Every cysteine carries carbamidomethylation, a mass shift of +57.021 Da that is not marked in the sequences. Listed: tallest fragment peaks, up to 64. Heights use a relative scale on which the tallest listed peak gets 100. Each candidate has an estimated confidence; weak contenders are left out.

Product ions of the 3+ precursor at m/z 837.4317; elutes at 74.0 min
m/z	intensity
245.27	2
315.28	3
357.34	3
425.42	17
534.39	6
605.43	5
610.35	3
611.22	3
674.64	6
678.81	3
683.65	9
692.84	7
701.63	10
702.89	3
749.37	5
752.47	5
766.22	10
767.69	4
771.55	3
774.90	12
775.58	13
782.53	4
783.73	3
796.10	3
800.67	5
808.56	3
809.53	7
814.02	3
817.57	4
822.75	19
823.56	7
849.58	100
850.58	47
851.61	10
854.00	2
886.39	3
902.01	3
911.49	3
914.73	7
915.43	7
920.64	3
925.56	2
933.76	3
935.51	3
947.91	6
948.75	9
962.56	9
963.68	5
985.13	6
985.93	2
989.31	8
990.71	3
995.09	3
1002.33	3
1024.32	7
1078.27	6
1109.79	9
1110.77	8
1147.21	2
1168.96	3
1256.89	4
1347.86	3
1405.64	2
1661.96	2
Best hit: ENIWKEPQQTFFLPFAPYVR (0.99)
Calculated mass: 2509.2794 Da; Mass error: -2.4 ppm; Cleavages seen: 11 of 19; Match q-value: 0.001; Protein: Uncharacterized protein (Tb10.26.0585, Q389K3); Protein's organism: Trypanosoma brucei
Marked peaks: 357.34 = b3+ | 425.42 = y7++ | 534.39 = y4+ | 605.43 = y5+ | 701.63 = b11++ | 752.47 = y6+ | 766.22 = b12-H2O++ | 774.90 = b12++ | 782.53 = b6-H2O+ | 800.67 = b6+ | 822.75 = b13-H2O++ | 849.58 = y7+ | 850.58 = y7+ isotope | 920.64 = y15++ | 962.56 = y8+ | 963.68 = y8+ isotope | 989.31 = b16++ | 1109.79 = y9+ | 1168.96 = b19++ | 1256.89 = y10+ | 1661.96 = b13+

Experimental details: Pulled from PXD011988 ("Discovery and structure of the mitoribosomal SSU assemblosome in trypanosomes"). The biological material was derived from Trypanosoma brucei brucei TREU927. Sample conditions: strain: TREU927; material: affinity-purified mitoribosomal small subunit assembly intermediate. Digested with trypsin. Measured on LTQ Orbitrap Elite. Expect fragment mass errors of up to 0.5 m/z.